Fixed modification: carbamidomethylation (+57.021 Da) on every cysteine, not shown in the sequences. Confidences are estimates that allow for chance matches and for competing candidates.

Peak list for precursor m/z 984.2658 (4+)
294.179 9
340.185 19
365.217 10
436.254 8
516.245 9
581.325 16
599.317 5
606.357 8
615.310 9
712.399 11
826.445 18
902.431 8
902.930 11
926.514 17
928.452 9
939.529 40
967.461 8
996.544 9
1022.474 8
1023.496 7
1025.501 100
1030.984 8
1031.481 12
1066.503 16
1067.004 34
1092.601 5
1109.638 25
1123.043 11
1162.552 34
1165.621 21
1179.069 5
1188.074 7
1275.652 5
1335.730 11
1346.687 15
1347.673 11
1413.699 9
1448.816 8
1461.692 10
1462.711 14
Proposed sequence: GLPPVAAYLNIPEIIQIAQENEVDAIHPGYGFLSER
ID confidence: 90%
Calculated monoisotopic mass: 3933.0313 Da | Intensity explained: 69% | Bonds covered: 16 of 35 | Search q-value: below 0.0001 | Organism: Mytilus edulis | Measured neutral mass: 3933.034 Da | Residues the ladder does not order: G1-P4, V5-A7, Y8-N10, P12-E13, I15-Q16, Q19-E20, N21-V23, G29-R36
Peak labels:
y(8): 928.45
y(9) +P: 1025.50
y(10) +H: 1162.55
y(11) +I: 1275.65
y(12) +A: 1346.69
y(13) +D: 1461.69
y(16)++ +NEV: 902.43
y(18)++ +QE: 1030.98
y(19)++ +A: 1066.50
y(20)++ +I: 1123.04
b(4): 365.22
b(7) +VAA: 606.36
b(10) +YLN: 996.54
b(11) +I: 1109.64
b(13) +PE: 1335.73
b(14) +I: 1448.82
y(18)-NH3++: 1022.47
b(11)-NH3: 1092.60
int PPV: 294.18
int IPE: 340.19
int PPVAA: 436.25
int PEIIQ: 581.33
int PPVAAY: 599.32
y(16)++ isotope: 902.93
y(18)++ isotope: 1031.48
y(19)++ isotope: 1067.00

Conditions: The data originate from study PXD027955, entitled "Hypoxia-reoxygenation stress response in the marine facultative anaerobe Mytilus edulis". The biological source of the sample is Mytilus edulis. Experimental condition: material: digestive gland mitochondria; extract: phosphoprotein enrichment; treatment: normoxic control. The digest was prepared with trypsin. Data were collected on Q Exactive.